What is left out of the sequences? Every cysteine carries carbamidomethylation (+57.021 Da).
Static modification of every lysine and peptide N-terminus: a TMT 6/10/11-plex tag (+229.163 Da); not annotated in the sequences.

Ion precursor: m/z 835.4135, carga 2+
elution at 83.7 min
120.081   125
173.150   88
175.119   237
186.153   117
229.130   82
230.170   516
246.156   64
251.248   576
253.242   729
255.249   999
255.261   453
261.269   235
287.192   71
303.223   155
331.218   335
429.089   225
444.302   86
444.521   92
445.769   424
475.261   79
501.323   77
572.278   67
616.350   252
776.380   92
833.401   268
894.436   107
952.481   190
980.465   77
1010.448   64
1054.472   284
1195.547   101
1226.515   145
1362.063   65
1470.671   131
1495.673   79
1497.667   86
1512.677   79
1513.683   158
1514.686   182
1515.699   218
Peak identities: 120.081 Imm-F; 175.119 y1; 229.130 y2-NH3; 230.170 whole tag; 246.156 y2; 303.223 a1; 331.218 b1; 444.302 b2; 475.261 y4; 501.323 b3; 572.278 y5-NH3; 616.350 b4; 776.380 b5; 833.401 b6; 894.436 y8; 952.481 a7; 980.465 b7; 1054.472 y9; 1226.515 y11
Suggested sequence: TLGDCGFTNQTAR [0.99]
Modifications: only the fixed ones
Chemical formula: C66[13C]4H113N20[15N]O24S
Precursor error: +1.9 ppm
Share of listed intensity explained: 38%
Bonds covered: 10 of 12
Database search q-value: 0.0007
Source protein: Elongin-B (A0A3Q2CGI2)
Location: 51-63
Measured neutral mass: 1668.812 Da

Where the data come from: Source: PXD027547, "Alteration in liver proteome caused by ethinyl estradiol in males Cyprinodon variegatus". Origin (species): Cyprinodon variegatus. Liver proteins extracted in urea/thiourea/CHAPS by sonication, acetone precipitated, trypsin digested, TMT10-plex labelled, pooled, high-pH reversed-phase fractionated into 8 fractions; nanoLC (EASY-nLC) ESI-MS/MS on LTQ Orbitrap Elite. Conditions of this sample: run type: fraction series; material: liver; sex: male; TMT mix: 5 ethinyl estradiol 100 ng/L pools and 5 solvent control (DMSO) pools; time: 7 days exposure. The protease used was trypsin. Instrument used: LTQ Orbitrap Elite.